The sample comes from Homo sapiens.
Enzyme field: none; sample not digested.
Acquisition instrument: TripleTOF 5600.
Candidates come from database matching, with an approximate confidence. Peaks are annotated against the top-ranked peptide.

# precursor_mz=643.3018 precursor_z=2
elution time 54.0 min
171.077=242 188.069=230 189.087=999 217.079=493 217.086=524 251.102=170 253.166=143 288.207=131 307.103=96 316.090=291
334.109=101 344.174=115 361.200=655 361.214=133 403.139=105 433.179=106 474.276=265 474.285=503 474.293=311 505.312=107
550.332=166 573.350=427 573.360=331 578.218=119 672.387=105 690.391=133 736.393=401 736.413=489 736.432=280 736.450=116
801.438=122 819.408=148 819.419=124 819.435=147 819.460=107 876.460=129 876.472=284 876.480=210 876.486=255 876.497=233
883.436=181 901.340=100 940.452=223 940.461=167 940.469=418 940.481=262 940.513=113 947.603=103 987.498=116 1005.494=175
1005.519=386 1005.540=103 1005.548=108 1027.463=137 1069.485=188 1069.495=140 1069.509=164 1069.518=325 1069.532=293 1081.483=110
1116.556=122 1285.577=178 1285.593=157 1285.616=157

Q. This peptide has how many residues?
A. 10 residues.

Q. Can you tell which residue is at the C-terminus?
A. Tryptophan (W).

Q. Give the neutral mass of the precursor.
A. First m/z − 1.00728, then × 2: 1284.589 Da.

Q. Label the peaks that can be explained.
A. a2 (189.09), b2 (217.08), int EGM[+15.9949] (334.11), y2-NH3 (344.17), y2 (361.20), b4 (403.14), y3 (474.29), y4 (573.35), y5 (736.41), y7-CH4SO (876.47), y6 (883.44), y7 (940.47), y8-CH4SO (1005.52), y8 (1069.52), b9 (1081.48), parent (1285.59)

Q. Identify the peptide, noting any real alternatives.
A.
#1 SEEGM[+15.9949]YVLRW, 0.99